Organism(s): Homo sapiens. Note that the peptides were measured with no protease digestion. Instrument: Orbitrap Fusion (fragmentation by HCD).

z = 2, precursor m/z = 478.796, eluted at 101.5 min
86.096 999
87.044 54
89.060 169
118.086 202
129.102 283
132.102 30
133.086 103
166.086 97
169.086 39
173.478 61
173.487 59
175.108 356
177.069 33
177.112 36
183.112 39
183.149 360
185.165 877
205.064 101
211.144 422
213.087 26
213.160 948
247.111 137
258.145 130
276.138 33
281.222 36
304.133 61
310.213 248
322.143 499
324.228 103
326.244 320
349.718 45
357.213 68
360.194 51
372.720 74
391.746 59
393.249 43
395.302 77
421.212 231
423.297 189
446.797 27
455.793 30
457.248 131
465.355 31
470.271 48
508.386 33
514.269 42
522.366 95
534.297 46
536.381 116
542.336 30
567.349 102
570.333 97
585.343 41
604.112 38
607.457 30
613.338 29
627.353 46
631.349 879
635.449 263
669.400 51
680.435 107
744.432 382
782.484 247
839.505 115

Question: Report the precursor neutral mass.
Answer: By the relation M = (m/z − 1.00728) × 2, M is 955.577 Da.

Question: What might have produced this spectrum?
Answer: LVLPLVM[Oxidation]GV
Conf.: very high
Alternatives: none

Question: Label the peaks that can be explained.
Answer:
ion	m/z
immonium L/I	86.10
y(1)	118.09
y(2)	175.11
internal M[Oxidation]G-CO	177.07
internal LP-CO	183.15
a(2)	185.17
internal M[Oxidation]G	205.06
internal LP	211.14
b(2)	213.16
internal VM[Oxidation]	247.11
y(3)-CH4SO	258.15
y(3)-H2O	304.13
internal VLP	310.21
y(3)	322.14
internal LPL	324.23
b(3)	326.24
y(4)-CH4SO	357.21
internal LVM[Oxidation]	360.19
a(4)	395.30
y(4)	421.21
b(4)	423.30
parent-CH4SO²⁺	446.80
internal PLVM[Oxidation]	457.25
a(5)	508.39
internal PLVM[Oxidation]G	514.27
y(5)	534.30
b(5)	536.38
y(6)-CH4SO	567.35
a(6)	607.46
y(6)	631.35
b(6)	635.45
y(7)-CH4SO	680.44
y(7)	744.43
b(7)	782.48
b(8)	839.51

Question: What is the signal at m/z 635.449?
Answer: The signal at m/z 635.449 is annotated b(6): the first 6 residues (LVLPLV), charge 1+.

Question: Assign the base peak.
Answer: The ion observed at m/z 86.096 is immonium L/I. It represents the immonium ion of leucine or isoleucine.